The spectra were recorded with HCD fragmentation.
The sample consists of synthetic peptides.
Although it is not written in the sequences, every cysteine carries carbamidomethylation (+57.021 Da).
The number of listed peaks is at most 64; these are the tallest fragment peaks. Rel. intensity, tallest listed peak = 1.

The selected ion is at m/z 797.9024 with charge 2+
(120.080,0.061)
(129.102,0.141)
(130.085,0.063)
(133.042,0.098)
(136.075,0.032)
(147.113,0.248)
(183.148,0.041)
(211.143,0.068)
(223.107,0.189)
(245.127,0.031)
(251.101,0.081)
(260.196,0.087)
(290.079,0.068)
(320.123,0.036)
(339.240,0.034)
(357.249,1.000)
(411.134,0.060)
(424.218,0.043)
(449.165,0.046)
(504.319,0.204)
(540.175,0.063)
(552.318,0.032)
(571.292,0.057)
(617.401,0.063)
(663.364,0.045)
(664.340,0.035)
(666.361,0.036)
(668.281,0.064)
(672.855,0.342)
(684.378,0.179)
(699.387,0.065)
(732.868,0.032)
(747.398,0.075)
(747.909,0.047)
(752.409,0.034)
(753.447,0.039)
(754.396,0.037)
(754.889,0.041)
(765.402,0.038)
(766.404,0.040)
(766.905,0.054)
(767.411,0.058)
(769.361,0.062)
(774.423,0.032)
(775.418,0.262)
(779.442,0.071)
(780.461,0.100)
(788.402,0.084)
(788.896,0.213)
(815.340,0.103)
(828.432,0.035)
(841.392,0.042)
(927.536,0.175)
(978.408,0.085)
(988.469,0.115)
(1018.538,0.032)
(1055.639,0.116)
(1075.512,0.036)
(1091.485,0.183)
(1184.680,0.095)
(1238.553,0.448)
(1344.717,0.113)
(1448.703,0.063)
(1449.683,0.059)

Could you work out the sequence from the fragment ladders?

Precursor neutral mass is 1593.790 Da (m/z 797.9024, charge state 2+).

From the C-terminus, the y series, with water plus one proton (19.018) as its origin:
y1 147.113: +128.095 = K
y2 260.196: +113.083 = L/I
y3 357.249: +97.053 = P
y4 504.319: +147.070 = F
y5 617.401: +113.082 = L/I
y6 780.461: +163.060 = Y
y7 927.536: +147.075 = F
y8 1055.639: +128.103 = K
y9 1184.680: +129.041 = E
y10 1344.717: +160.037 = C(+57.02)
From the last y ion to the whole peptide (MH+): 250.08 = tentatively S + Y, order unknown

With a proton (1.007) as the starting point, the b ladder from the N-terminus reads:
b2 251.101: +250.094 = tentatively S + Y, order unknown
b3 411.134: +160.033 = C(+57.02)
b4 540.175: +129.041 = E
b5 668.281: +128.106 = K
b6 815.340: +147.059 = F
b7 978.408: +163.068 = Y
b8 1091.485: +113.077 = L/I
b9 1238.553: +147.068 = F
b11 1448.703: +210.150 = tentatively L/I + P, order unknown
Beyond the last b ion, up to the whole peptide (MH+, less water): 128.08 = K

What the steps support is (250.094 Da)CEKFYLFPLK; they leave the rest open. Mass does not tell L from I, so L stands for either.

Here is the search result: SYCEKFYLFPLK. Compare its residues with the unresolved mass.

250.094 Da is SY, whose residues add up to 250.095.
Total: 1593.790 Da calculated, 1593.790 Da from the precursor.

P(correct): 99%
Fragment ions:
| m/z | ion |
|---|---|
| 147.113 | y1 +K |
| 260.196 | y2 +L |
| 357.249 | y3 +P |
| 504.319 | y4 +F |
| 617.401 | y5 +L |
| 780.461 | y6 +Y |
| 927.536 | y7 +F |
| 1055.639 | y8 +K |
| 1184.680 | y9 +E |
| 1344.717 | y10 +C |
| 672.855 | y10 2+ |
| 754.396 | y11 2+ +Y |
| 251.101 | b2 +SY |
| 411.134 | b3 +C |
| 540.175 | b4 +E |
| 668.281 | b5 +K |
| 815.340 | b6 +F |
| 978.408 | b7 +Y |
| 1091.485 | b8 +L |
| 1238.553 | b9 +F |
| 1448.703 | b11 +PL |
| 129.102 | y1-H2O |
| 130.085 | y1-NH3 |
| 339.240 | y3-H2O |
| 664.340 | y10-NH3 2+ |
| 223.107 | a2 |
| 788.896 | precursor-H2O 2+ |
| 183.148 | int(PL-CO) |
| 211.143 | int(PL) |
| 245.127 | int(FP) |
| 290.079 | int(CE) |
| 552.318 | int(KFYL) |
| 571.292 | int(FYLF) |
| 120.080 | imm F |
| 133.042 | imm C(cam) |
| 136.075 | imm Y |